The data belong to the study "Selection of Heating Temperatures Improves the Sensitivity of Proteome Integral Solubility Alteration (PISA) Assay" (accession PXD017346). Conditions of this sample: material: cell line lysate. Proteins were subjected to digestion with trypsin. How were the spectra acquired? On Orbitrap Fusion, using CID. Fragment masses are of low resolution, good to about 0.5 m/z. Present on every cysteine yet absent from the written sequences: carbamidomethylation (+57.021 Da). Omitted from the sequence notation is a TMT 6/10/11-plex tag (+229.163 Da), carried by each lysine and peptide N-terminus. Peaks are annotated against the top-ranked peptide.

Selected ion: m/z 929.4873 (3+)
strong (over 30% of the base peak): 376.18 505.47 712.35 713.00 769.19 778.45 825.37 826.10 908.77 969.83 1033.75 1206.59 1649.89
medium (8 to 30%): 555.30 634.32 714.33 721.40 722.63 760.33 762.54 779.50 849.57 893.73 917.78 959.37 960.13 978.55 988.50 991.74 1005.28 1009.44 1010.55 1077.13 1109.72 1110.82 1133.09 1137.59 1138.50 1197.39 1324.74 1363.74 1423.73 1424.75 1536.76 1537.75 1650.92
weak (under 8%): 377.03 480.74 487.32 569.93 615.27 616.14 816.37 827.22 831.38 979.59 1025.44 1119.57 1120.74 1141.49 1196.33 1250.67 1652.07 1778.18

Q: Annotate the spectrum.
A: 376.18 -> y1 +K, 634.32 -> y3 +EE, 721.40 -> y4 +S, 778.45 -> y5 +G, 849.57 -> y6 +A, 1009.44 -> y7 +C, 1137.59 -> y8 +Q, 1250.67 -> y9 +I, 1363.74 -> y10 +L, 615.27 -> b4, 714.33 -> b5 +V, 978.55 -> b7 +TY, 1109.72 -> b8 +M, 555.30 -> b8²⁺, 1324.74 -> b10 +SQ, 1423.73 -> b11 +V, 712.35 -> b11²⁺, 1536.76 -> b12 +L, 769.19 -> b12²⁺, 1649.89 -> b13 +I, 825.37 -> b13²⁺, 969.83 -> b15²⁺ +QC, 1005.28 -> b16²⁺ +A, 1033.75 -> b17²⁺ +G, 1077.13 -> b18²⁺ +S, 1141.49 -> b19²⁺ +E, 1206.59 -> b20²⁺ +E, 487.32 -> y2-H2O, 1119.57 -> y8-H2O, 816.37 -> b13-H2O²⁺, 505.47 -> y2 or y7²⁺, 377.03 -> y1 iso1, 779.50 -> y5 iso1, 979.59 -> b7 iso1, 1110.82 -> b8 iso1, 1138.50 -> y8 iso1, 1424.75 -> b11 iso1, 1537.75 -> b12 iso1, 1650.92 -> b13 iso1

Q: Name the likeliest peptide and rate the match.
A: TLGNVTYMSQVLIQCAGSEEK
Probability correct: 99%